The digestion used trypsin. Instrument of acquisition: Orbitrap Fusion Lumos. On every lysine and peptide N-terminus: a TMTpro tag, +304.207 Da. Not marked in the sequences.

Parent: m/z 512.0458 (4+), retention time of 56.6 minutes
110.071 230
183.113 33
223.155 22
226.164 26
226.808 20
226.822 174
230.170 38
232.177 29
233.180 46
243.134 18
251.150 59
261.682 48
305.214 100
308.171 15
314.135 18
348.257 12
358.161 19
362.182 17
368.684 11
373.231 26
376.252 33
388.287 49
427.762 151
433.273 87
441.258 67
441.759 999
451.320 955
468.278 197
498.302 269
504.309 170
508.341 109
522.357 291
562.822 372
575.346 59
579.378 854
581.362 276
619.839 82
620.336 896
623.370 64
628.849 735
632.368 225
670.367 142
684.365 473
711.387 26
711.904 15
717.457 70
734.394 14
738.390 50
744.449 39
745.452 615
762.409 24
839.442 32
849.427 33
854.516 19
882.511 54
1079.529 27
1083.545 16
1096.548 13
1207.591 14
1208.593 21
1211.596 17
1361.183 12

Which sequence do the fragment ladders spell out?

With m/z 512.0458 and charge 4+, the precursor has a neutral mass of 2044.154 Da.

y fragments, read from the C-terminus, starting with one water and one proton (19.018):
y1 451.320: +432.302 = K(+304.21)
y2 522.357: +71.037 = A
y3 579.378: +57.021 = G
Last y -> MH+ (whole peptide): 1465.78 = a gap (residues unknown)

b series from the N-terminal end, starting value H+ (1.007):
b1 376.252: +375.245 = A with the terminal +304.21
b2 433.273: +57.021 = G
b3 504.309: +71.036 = A
b4 575.346: +71.037 = A
b5 632.368: +57.022 = G
b6 745.452: +113.084 = L/I
b7 882.511: +137.059 = H

Between the cleavages of b 882.511 and y 579.378, by the precursor mass: 584.28 = a gap (residues unknown)

These singly charged ions give only part of the sequence: AGAAGLH<584.28>GAK. Leu and Ile weigh the same, so both are written L.

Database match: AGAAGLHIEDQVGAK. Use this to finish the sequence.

584.28: IEDQV, 584.281 by calculation
The whole peptide comes to 2044.156 Da, against 2044.154 measured.

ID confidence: 0.99
Identified fragments:
- 110.071: Imm-H
- 223.155: LH-28 internal
- 226.164: y1^2
- 243.134: IE internal
- 251.150: LH internal
- 261.682: y2^2
- 305.214: tag ion
- 308.171: GLH internal
- 348.257: a1
- 358.161: IED internal
- 376.252: b1
- 433.273: b2
- 441.759: b7^2
- 451.320: y1
- 498.302: b8^2
- 504.309: b3
- 522.357: y2
- 562.822: b9^2
- 575.346: b4
- 579.378: y3
- 620.336: b10^2
- 632.368: b5
- 684.365: b11^2
- 717.457: a6
- 745.452: b6
- 762.409: b13^2
- 854.516: a7
- 882.511: b7